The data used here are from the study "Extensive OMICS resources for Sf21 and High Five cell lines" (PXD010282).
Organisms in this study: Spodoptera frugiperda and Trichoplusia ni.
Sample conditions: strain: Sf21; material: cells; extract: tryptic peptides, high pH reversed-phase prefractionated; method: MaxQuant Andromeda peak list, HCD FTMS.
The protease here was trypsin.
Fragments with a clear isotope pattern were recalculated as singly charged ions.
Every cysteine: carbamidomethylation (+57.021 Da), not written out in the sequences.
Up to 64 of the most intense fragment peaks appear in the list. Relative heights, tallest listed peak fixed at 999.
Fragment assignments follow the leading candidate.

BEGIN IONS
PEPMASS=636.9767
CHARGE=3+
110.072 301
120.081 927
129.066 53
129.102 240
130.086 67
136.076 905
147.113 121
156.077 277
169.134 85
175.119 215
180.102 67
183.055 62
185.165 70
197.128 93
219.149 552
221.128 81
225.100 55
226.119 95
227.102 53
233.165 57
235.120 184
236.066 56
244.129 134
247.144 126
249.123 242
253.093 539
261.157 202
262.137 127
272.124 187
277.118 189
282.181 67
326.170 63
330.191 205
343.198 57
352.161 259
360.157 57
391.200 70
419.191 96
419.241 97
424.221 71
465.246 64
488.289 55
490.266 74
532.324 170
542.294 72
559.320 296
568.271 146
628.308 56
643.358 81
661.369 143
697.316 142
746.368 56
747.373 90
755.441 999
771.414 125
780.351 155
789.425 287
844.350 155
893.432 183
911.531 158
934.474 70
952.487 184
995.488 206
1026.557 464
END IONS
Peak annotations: y1 147.11 | y2 261.16 | y3 424.22 | y5 568.27 | y6 697.32 | y7 844.35 | b2 235.12 | b4 419.24 | b5 532.32 | b6 661.37 | b7 789.43 | b8 952.49 | y1-H2O 129.10 | y1-NH3 130.09 | y2-NH3 244.13 | y7-CH4SO 780.35 | y8-CH4SO 893.43 | b3-H2O 330.19 | b6-H2O 643.36 | b7-H2O 771.41 | b8-H2O 934.47 | int PLA 282.18 | imm. H 110.07 | imm. Y 136.08
Sequences that fit: {"HPLALEQYLM[Oxidation]EGSYNK": "secure"}
Elemental formula: C85H129N21O27S; Precursor mass error: -0.3 ppm; Explained intensity: 37%; Bonds covered: 12 of 15; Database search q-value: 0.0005; Observed mass: 1907.908 Da; Stretches of unproven order: H1-P2, L3-A4, G12-S13